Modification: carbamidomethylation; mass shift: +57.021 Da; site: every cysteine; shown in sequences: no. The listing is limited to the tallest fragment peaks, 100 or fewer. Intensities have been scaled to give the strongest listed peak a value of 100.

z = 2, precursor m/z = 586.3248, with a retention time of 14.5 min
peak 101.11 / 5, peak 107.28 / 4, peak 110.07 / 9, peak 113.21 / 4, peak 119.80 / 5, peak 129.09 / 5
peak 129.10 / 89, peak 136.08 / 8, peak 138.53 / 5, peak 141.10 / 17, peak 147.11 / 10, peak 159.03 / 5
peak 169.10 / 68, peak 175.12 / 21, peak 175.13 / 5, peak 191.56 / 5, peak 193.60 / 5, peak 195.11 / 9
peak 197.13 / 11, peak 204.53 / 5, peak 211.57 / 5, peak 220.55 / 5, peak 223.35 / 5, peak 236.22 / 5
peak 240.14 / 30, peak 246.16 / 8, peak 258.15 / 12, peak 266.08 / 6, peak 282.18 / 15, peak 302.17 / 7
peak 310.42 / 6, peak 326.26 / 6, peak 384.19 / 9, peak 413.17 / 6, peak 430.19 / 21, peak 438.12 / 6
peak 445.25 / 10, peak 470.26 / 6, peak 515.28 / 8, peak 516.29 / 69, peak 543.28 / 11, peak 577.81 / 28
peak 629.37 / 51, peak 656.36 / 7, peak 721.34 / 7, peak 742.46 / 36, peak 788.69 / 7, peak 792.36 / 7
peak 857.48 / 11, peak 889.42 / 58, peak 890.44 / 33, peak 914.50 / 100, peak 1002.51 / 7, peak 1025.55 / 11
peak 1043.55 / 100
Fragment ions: 914.50 (y9), 1043.55 (y10), 516.29 (y5), 629.37 (y6), 742.46 (y7), 240.14 (b2-H2O), 577.81 (prec-NH3 2+), 175.12 (y1), 430.19 (b4), 258.15 (b2), 857.48 (y8), 543.28 (b5), 1025.55 (y10-H2O), 445.25 (y4), 246.16 (y2), 515.28 (a5), 656.36 (b6), 413.17 (b4-NH3), 101.11 (a1)
Best candidate: KEGDLLAAQAR
ID confidence: toss-up, 50%
Also possible: KEGDLIAAQAR [toss-up, 50%]
I/L variants: identical fragment masses.
Precursor neutral mass: 1170.635 Da

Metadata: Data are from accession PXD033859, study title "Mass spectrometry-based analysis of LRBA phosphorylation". Species of origin: Mus musculus. Sample details: strain: HEK293T; extract: trypsin digest. Peptides were generated by digestion with trypsin. Spectrometer: Orbitrap Fusion Lumos.